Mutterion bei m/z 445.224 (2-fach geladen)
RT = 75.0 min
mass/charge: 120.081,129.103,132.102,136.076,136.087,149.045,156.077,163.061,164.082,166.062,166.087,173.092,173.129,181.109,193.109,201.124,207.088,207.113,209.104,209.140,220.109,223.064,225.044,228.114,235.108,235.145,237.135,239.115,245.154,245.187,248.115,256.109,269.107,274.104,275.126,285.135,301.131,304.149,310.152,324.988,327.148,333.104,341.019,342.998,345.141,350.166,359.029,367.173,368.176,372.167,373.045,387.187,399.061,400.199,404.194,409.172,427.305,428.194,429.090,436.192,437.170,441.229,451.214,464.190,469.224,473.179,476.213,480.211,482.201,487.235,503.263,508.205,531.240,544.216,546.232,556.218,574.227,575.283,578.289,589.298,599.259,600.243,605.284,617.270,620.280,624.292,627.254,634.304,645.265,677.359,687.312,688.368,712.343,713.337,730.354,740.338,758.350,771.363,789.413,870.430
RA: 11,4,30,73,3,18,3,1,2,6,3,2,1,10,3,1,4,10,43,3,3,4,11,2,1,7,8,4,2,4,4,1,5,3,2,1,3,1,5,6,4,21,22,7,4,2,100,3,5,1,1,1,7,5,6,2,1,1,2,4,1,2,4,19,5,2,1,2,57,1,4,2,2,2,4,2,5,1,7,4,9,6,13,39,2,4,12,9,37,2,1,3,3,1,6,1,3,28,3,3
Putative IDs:
  HATGDYLL, 0.99
Elemental formula: C40H60N10O13
Calculated monoisotopic mass: 888.4341 Da
Intensity explained: 43%
Bonds covered: 6 of 7
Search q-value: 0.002
Protein: Pre-mRNA-processing factor 19 (PRPF19, Q9UMS4)
Protein positions: 315-322
Measured neutral mass: 888.433 Da
Peak annotations: 132.102 y_1 | 136.076 imm Y | 181.109 a_2 | 209.104 b_2 | 245.187 y_2 | 274.104 int. TGD | 310.152 b_3 | 345.141 int. ATGD | 367.173 b_4 | 437.170 int. TGDY | 464.190 b_5-H2O | 482.201 b_5 | 617.270 a_6 | 627.254 b_6-H2O | 645.265 b_6 | 730.354 a_7 | 740.338 b_7-H2O | 758.350 b_7

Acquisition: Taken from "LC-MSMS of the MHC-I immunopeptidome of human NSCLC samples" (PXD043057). The origin of the sample is Homo sapiens. Experimental condition: material: lung tumor tissue; clinical group: non-small cell lung carcinoma; extract: MHC class I immunoprecipitation (W6/32), eluted peptides. Note that the peptides were measured with no protease digestion. MS used: orbitrap.